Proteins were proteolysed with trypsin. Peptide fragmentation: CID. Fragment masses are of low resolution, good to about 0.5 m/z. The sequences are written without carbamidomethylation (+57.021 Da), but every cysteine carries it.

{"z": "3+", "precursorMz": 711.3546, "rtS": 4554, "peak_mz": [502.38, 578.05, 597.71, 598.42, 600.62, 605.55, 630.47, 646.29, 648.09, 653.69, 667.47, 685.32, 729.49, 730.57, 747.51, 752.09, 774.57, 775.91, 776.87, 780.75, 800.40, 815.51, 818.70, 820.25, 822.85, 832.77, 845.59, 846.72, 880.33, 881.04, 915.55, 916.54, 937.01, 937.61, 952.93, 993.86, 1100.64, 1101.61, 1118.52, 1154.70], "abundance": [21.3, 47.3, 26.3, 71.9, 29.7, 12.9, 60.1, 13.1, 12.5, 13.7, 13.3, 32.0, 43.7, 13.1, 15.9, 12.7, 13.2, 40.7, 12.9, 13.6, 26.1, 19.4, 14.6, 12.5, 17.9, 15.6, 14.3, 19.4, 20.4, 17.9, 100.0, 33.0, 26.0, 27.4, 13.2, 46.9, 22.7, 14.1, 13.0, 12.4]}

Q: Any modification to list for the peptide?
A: Negative.

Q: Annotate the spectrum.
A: 502.38 = y4, 630.47 = y5, 729.49 = y6, 800.40 = y7, 915.55 = y8, 952.93 = y17²⁺, 685.32 = b6, 845.59 = b7, 1118.52 = b10, 752.09 = b14²⁺, 880.33 = b16²⁺, 937.01 = b17²⁺, 993.86 = b18²⁺, 730.57 = y6 iso1

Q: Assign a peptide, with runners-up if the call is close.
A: EVLEDVCADSVDAVQELIK (0.99)

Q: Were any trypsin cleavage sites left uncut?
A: None present.

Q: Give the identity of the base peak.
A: The peak at m/z 915.55 is the ion y8, which here means the last 8 residues (DAVQELIK), charge 1+.

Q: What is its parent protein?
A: Kalirin (Kalrn, A2CG49, Mus musculus), residues 645 to 663 (not unique: other genes encoding it, 1).

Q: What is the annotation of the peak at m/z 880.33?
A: Ion b16²⁺ is the peak at m/z 880.33: the first 16 residues (EVLEDVCADSVDAVQE), charge 2+.